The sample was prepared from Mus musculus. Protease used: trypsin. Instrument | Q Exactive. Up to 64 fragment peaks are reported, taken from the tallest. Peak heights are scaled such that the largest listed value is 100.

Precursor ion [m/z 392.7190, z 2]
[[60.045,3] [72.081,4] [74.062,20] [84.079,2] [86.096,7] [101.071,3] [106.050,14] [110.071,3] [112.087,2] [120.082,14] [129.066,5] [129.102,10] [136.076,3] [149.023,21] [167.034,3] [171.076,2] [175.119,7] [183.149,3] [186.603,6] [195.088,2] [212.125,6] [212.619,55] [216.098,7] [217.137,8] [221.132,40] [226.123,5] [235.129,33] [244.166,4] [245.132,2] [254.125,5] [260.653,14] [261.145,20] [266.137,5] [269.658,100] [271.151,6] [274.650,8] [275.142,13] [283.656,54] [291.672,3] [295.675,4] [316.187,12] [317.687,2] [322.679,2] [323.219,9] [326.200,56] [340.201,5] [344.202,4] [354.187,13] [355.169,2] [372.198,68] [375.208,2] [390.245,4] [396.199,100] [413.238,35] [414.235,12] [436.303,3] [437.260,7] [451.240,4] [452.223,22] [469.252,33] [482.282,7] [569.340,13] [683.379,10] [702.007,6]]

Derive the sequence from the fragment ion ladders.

With a charge of 2+, the precursor at m/z 392.7190 amounts to 783.423 Da as a neutral molecule.

y ions read from the C-terminal end; the starting point is water plus a proton (19.018):
y1 106.050: +87.032 = S
y3 316.187: +210.137 = tentatively L/I + P, order unknown
y4 413.238: +97.051 = P
y5 569.340: +156.102 = R
y6 683.379: +114.039 = N
From the final y ion to the whole peptide (MH+): 101.05 = T

Beginning at a proton (1.007), read the b ions from the N-terminus:
b2 216.098: +215.091 = tentatively N + T, or Q + S, order unknown
b3 372.198: +156.100 = R
b4 469.252: +97.054 = P
The gap from the last b ion to the whole peptide (MH+, less water) is 297.17, which corresponds to unidentified residues

Combined: TNRP(210.137 Da)S. These steps give only the mass of each gap.

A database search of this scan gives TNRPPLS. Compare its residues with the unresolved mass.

The gap of 210.137 is PL, calculated 210.137.
The whole peptide comes to 783.424 Da, against 783.423 measured.

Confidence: 0.99
Annotation: 372.198 [b3] | 283.656 [b5^2] | 413.238 [y4] | 235.129 [b4^2] | 469.252 [b4] | 452.223 [b4-NH3] | 74.062 [a1] | 106.050 [y1] | 569.340 [y5] | 275.142 [b5-NH3^2] | 354.187 [b3-H2O] | 316.187 [y3] | 683.379 [y6] | 274.650 [b5-H2O^2] | 86.096 [Imm-L/I] | 216.098 [b2] | 226.123 [b4-H2O^2] | 340.201 [b6^2] | 344.202 [a3] | 451.240 [b4-H2O] | 60.045 [Imm-S] | 355.169 [b3-NH3] | 112.087 [Imm-R-NH3]